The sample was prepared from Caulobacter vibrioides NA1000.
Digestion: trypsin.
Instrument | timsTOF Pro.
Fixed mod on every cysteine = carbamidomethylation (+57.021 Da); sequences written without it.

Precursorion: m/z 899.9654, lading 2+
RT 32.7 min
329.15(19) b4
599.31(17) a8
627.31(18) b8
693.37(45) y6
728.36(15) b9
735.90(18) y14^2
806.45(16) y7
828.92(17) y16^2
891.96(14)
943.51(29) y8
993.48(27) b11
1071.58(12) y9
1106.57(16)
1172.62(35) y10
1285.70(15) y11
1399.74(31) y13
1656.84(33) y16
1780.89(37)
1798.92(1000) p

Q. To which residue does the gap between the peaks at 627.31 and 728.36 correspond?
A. gap=101.05; residue=threonine (T); residue mass=101.05

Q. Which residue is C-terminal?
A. R, arginine.

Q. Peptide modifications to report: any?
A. None.

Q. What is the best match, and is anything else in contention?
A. AAGEAGGITQHIGAYQVR, high